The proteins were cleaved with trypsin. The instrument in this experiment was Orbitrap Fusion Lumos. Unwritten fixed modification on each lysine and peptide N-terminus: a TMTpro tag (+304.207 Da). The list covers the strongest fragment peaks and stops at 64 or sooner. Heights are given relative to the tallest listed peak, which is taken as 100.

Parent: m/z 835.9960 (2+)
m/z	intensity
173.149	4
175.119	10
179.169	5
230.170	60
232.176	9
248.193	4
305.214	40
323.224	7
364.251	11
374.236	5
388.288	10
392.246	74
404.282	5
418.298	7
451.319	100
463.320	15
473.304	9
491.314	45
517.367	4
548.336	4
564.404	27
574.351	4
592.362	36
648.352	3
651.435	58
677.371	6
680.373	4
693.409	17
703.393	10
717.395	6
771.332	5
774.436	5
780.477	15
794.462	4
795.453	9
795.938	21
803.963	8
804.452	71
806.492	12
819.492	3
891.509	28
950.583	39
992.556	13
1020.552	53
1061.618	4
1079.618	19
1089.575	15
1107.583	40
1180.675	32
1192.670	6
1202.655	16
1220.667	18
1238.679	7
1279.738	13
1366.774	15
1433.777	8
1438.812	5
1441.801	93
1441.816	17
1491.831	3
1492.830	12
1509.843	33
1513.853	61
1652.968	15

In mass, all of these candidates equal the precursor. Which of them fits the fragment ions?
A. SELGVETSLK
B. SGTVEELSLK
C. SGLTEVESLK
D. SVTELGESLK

SVTELGESLK, labeled D. Ion types: b and y; matched: 8 for A, 8 for B, 10 for C and 15 for D.

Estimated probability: 99%
Labelled peaks: 305.214 tag ion, 364.251 a1+, 392.246 b1+, 451.319 y1+, 463.320 a2+, 473.304 b2-H2O+, 491.314 b2+, 564.404 y2+, 574.351 b3-H2O+, 592.362 b3+, 651.435 y3+, 703.393 b4-H2O+, 780.477 y4+, 819.492 y5-H2O+, 891.509 b6+, 950.583 y6+, 992.556 a7+, 1020.552 b7+, 1061.618 y7-H2O+, 1079.618 y7+, 1089.575 b8-H2O+, 1107.583 b8+, 1180.675 y8+, 1192.670 a9+, 1202.655 b9-H2O+, 1220.667 b9+, 1279.738 y9+